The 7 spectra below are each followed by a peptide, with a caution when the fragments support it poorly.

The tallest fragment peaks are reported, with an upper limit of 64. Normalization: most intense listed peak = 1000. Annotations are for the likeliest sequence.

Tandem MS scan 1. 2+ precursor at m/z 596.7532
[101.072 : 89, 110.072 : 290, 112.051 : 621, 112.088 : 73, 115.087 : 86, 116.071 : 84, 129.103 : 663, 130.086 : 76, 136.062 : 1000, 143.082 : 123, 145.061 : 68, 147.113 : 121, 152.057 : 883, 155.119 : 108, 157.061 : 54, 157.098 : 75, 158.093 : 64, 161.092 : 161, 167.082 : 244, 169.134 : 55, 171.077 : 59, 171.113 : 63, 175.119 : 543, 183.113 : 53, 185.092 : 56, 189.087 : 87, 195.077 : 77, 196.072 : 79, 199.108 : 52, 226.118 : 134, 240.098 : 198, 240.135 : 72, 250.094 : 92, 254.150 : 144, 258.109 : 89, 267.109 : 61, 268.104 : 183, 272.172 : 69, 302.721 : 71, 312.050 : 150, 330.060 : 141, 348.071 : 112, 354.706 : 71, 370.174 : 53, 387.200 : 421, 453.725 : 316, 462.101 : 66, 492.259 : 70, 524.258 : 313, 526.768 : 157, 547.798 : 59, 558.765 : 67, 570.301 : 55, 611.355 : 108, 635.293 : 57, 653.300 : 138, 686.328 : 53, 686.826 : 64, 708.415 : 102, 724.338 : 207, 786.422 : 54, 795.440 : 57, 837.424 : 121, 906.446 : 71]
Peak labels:
ion	m/z
imm H	110.072
imm R-NH3	112.088
y1-NH3	158.093
a2	161.092
b2-H2O	171.077
y1	175.119
b2	189.087
b3-H3PO4	258.109
y3-NH3	370.174
y3	387.200
y8-H3PO4^2	453.725
y4	524.258
y5-H2O	635.293
y5	653.300
y6	724.338
y7	837.424
y8-H3PO4	906.446
Proposed peptide: TSS[Phospho]LAEHPDR (prob. 0.95)
Mods: phosphorylation on S3
Bond coverage: 7 of 9

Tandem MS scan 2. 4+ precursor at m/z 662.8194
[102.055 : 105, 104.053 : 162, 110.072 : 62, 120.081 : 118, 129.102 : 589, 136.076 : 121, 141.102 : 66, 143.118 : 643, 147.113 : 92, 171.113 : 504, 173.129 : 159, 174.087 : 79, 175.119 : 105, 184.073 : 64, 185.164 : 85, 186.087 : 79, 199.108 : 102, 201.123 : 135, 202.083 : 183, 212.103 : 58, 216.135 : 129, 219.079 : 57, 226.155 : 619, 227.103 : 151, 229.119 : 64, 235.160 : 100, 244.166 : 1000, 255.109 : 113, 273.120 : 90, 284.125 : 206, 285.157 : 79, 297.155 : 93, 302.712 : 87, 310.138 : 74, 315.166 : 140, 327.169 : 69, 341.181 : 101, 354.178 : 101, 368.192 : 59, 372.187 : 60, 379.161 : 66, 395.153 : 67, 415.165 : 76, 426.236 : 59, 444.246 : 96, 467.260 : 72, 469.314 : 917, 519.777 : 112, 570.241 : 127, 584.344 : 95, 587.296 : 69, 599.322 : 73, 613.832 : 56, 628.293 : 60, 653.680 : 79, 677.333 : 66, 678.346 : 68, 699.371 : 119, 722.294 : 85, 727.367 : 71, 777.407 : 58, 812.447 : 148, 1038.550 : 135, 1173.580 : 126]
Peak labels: none made
Proposed peptide: no reliable match

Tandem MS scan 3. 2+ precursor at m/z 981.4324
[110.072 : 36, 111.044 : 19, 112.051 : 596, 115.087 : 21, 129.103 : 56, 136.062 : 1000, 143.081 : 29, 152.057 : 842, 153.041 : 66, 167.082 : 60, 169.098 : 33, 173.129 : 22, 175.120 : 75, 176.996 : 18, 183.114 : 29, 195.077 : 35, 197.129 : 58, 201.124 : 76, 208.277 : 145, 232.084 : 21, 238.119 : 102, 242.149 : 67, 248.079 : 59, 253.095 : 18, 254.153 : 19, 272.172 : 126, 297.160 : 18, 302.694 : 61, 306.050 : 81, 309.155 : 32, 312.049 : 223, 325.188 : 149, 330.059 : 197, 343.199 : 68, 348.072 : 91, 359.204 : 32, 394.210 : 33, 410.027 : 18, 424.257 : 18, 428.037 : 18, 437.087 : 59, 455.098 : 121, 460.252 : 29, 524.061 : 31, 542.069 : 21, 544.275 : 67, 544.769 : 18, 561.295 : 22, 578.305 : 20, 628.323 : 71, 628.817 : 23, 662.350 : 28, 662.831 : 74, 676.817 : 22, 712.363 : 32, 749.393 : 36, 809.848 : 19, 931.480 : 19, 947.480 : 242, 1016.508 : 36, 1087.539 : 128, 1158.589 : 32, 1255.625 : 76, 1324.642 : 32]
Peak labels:
ion	m/z
a2	115.087
b2	143.081
y1	175.120
b3	242.149
y2	272.172
b4-H2O	325.188
b4	343.199
y3	359.204
b5-H2O	424.257
y4	460.252
y5-NH3	544.275
y5	561.295
y13-H3PO4^2	628.323
y13-H3PO4^2 13C	628.817
y6	662.350
y7	749.393
y9	947.480
y10-H3PO4	1016.508
y11-H3PO4	1087.539
y12-H3PO4	1158.589
y13-H3PO4	1255.625
Proposed peptide: AAVTVS[Phospho]PAAS[Phospho]PTSTTTSPR (prob. 0.95)
Mods: phosphorylation on S6 and phosphorylation on S10
Bond coverage: 11 of 18

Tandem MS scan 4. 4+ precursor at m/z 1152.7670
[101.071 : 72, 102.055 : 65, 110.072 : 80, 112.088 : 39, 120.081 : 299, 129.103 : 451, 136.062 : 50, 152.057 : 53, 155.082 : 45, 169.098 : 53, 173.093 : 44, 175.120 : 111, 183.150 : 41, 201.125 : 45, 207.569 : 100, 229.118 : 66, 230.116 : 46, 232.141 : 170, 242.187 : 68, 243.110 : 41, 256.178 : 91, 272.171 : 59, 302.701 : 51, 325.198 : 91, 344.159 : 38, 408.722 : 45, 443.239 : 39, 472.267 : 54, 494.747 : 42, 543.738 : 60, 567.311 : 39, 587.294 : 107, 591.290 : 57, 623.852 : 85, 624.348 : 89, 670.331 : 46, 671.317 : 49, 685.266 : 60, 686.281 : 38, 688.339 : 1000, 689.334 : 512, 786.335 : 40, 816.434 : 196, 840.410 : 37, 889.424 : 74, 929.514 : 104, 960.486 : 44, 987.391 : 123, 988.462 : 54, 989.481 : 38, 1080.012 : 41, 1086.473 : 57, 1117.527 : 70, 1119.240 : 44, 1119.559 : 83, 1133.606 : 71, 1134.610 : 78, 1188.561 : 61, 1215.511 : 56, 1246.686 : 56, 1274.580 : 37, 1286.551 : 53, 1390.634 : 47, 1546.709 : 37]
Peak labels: none made
Proposed peptide: not identified

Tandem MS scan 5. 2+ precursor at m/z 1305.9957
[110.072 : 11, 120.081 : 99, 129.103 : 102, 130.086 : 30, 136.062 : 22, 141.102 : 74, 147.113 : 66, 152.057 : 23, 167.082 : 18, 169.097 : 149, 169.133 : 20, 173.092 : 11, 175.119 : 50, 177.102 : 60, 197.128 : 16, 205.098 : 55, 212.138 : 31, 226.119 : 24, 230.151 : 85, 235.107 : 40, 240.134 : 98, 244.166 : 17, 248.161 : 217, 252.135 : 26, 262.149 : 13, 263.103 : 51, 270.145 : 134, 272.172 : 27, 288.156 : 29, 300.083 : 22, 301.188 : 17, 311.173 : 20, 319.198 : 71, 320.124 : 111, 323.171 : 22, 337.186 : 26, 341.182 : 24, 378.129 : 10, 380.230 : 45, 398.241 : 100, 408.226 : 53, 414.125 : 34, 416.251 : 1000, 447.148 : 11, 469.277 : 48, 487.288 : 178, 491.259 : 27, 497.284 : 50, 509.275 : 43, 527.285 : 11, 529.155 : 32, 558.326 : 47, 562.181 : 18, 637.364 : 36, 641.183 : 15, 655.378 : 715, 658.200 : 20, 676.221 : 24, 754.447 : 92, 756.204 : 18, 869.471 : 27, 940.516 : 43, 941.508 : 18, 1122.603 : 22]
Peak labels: none made
Proposed peptide: no peptide assigned

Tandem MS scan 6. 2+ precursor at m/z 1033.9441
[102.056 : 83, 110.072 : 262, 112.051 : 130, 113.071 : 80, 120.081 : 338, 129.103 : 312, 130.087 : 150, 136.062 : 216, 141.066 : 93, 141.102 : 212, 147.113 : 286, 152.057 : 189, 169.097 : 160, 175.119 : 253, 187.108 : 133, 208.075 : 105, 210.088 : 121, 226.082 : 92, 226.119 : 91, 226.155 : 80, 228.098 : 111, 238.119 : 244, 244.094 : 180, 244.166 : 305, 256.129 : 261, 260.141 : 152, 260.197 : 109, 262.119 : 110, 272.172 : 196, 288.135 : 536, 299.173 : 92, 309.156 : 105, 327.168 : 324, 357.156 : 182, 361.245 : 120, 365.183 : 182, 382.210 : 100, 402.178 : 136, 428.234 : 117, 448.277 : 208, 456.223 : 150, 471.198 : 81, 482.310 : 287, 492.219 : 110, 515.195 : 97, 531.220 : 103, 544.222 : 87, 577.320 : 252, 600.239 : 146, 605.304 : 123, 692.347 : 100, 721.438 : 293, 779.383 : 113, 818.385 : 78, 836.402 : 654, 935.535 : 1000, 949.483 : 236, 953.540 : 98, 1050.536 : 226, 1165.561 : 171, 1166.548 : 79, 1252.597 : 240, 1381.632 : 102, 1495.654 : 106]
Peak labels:
ion	m/z
imm E	102.056
imm F	120.081
y1-H2O	129.103
y1-NH3	130.087
y1	147.113
b2-H2O	169.097
b2	187.108
b3-H3PO4	256.129
y2	260.197
b4-H3PO4	327.168
y3	361.245
y4	448.277
y5	577.320
y6	692.347
y7	779.383
y8-H2O	818.385
y8	836.402
y9	949.483
y10	1050.536
y11	1165.561
y11 13C	1166.548
y12	1252.597
y13	1381.632
Proposed peptide: VSS[Phospho]AFNESDTLGSDESTLK (prob. 0.75); else VS[Phospho]SAFNESDTLGSDESTLK (prob. 0.20)
The peaks do not settle the modification site.

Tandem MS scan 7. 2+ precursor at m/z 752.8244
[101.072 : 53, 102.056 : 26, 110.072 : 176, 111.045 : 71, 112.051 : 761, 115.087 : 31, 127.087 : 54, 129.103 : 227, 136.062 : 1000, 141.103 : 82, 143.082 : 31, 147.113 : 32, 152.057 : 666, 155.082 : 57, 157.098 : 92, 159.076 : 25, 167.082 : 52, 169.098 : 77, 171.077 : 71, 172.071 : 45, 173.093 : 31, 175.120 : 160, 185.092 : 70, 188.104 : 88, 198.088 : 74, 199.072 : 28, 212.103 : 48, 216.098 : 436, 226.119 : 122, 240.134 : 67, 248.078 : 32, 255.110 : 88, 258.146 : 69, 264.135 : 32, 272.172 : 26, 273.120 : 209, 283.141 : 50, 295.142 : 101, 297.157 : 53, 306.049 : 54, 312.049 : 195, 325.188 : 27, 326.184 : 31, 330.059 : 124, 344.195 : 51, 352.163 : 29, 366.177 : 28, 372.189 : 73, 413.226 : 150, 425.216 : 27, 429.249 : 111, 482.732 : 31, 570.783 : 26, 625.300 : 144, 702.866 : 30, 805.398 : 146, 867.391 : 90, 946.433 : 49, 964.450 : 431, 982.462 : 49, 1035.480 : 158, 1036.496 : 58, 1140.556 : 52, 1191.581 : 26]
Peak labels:
ion	m/z
imm Q	101.072
y1	175.120
a2	188.104
b2-H2O	198.088
b2-NH3	199.072
b2	216.098
internal TGV-H2O	240.134
b3-H2O	255.110
internal TGV	258.146
b3	273.120
internal GVAP	325.188
a4	344.195
b4	372.189
y3	425.216
y9-H3PO4^2	482.732
y8-H3PO4	867.391
y9-H3PO4	964.450
b11-H3PO4	982.462
y10-H3PO4	1035.480
y10-H3PO4 13C	1036.496
y12-H3PO4	1191.581
Proposed peptide: NTGVAPSSAS[Phospho]QYSR (prob. 0.30); else NTGVAPSSASQYS[Phospho]R (prob. 0.30); else NTGVAPSS[Phospho]ASQYSR (prob. 0.20); else NTGVAPS[Phospho]SASQYSR (prob. 0.15)
The peaks do not settle the modification site.

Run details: Sample origin: Neurospora crassa. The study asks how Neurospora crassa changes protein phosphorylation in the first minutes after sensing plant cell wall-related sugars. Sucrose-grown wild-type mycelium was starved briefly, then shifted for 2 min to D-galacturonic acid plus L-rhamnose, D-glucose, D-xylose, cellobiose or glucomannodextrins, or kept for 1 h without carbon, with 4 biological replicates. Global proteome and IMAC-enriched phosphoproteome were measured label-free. Instrument | Q Exactive.